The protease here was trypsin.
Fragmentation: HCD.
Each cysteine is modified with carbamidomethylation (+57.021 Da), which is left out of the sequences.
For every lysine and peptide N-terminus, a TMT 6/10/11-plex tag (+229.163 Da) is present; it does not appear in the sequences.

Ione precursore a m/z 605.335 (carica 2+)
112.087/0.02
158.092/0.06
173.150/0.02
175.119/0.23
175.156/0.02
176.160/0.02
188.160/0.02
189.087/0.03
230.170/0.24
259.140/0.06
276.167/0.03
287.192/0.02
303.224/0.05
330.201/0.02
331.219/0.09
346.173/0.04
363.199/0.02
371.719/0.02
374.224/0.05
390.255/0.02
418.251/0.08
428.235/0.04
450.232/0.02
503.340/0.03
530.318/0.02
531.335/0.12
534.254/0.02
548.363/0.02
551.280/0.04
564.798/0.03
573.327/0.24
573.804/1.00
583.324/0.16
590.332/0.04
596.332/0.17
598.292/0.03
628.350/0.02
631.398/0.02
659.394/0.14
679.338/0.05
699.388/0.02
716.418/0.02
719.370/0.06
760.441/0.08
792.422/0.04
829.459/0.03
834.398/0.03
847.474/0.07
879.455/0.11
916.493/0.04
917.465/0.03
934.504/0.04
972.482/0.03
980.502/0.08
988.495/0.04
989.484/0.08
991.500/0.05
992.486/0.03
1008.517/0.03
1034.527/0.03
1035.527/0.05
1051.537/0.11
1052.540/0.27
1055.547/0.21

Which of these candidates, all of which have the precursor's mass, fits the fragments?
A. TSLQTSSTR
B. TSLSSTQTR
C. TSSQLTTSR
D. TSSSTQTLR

Chosen: A (TSLQTSSTR).

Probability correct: 99%
Peak assignments: 112.09: R-NH3 immonium, 158.09: y1-NH3, 175.12: y1, 230.17: tag ion, 259.14: y2-NH3, 276.17: y2, 303.22: a1, 331.22: b1, 346.17: y3-NH3, 363.20: y3, 390.26: a2, 418.25: b2, 450.23: y4, 503.34: a3, 531.34: b3, 534.25: y5-NH3, 551.28: y5, 596.33: precursor-H2O++, 631.40: a4, 659.39: b4, 679.34: y6, 760.44: b5, 792.42: y7, 829.46: b6-H2O, 847.47: b6, 879.46: y8, 916.49: b7-H2O, 934.50: b7